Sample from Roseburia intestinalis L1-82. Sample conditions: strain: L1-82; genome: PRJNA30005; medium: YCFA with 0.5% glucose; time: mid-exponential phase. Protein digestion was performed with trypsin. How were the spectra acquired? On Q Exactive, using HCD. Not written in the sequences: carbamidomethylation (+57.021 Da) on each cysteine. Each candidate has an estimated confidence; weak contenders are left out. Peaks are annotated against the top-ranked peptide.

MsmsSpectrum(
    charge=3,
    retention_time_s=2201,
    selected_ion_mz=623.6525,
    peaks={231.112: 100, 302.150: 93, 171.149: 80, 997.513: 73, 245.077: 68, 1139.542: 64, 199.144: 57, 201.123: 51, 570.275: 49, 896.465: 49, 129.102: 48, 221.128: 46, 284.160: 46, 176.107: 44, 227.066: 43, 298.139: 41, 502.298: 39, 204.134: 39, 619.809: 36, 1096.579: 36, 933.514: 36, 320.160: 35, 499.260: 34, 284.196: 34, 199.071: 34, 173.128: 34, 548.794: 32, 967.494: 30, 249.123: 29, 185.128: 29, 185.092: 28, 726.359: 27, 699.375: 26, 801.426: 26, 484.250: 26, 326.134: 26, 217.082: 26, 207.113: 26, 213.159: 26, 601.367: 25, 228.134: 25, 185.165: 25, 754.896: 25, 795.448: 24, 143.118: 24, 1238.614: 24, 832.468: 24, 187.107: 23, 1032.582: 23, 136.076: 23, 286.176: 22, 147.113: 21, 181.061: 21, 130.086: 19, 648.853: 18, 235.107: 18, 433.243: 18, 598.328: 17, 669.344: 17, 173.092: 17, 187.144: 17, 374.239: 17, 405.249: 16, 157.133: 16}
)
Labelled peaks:
| m/z | ion |
|---|---|
| 129.102 | y1-H2O |
| 130.086 | y1-NH3 |
| 147.113 | y1 |
| 217.082 | a2 |
| 227.066 | b2-H2O |
| 245.077 | b2 |
| 326.134 | b3-H2O |
| 499.260 | y8^2 |
| 548.794 | y9^2 |
| 598.328 | y10^2 |
| 648.853 | y11^2 |
| 699.375 | y12^2 |
| 726.359 | y5 |
| 754.896 | y13-NH3^2 |
| 832.468 | y7-CH4SO |
| 896.465 | y7 |
| 933.514 | y8-CH4SO |
| 997.513 | y8 |
| 1032.582 | y9-CH4SO |
| 1096.579 | y9 |
Sequence: EDVQTTVVTGIEM[+15.9949]FRK
Confidence in the match: 0.99
Share of listed intensity explained: 31%; Bonds covered: 9 of 15; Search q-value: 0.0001; Taxon: Roseburia intestinalis; Order taken from the database: E1-D2, V3-Q4, G10-I11, E12-R15